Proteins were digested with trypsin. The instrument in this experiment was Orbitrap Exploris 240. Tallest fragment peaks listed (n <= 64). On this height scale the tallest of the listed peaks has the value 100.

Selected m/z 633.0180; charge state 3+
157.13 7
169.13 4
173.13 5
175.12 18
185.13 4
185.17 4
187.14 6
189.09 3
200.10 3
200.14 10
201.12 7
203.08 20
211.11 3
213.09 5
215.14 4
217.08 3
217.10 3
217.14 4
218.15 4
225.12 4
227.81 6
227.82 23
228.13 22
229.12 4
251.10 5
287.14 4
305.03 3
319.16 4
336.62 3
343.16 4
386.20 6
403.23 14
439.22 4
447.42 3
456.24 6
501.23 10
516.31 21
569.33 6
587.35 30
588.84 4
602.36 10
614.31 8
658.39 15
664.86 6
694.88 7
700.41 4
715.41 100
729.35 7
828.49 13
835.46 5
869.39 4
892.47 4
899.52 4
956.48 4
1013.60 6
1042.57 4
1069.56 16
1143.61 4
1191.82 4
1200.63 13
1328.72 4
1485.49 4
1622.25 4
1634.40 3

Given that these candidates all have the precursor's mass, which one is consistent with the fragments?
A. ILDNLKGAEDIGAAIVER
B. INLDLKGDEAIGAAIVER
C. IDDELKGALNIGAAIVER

B, sequence INLDLKGDEAIGAAIVER.

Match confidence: 0.99
Peak assignments: int. AI-CO = 157.13, y1 = 175.12, int. AI = 185.13, int. GAA = 200.10, a2 = 200.14, int. LD-CO = 201.12, b2-NH3 = 211.11, b2 = 228.13, int. LD = 229.12, y2-NH3 = 287.14, int. NLD = 343.16, y3-NH3 = 386.20, y3 = 403.23, b4-NH3 = 439.22, b4 = 456.24, y4 = 516.31, b5 = 569.33, y5 = 587.35, y6 = 658.39, y13 2+ = 664.86, y7 = 715.41, y8 = 828.49, y16 2+ = 835.46, y17 2+ = 892.47, y9 = 899.52, b10 = 1069.56, y11 = 1143.61, y12 = 1200.63, y13 = 1328.72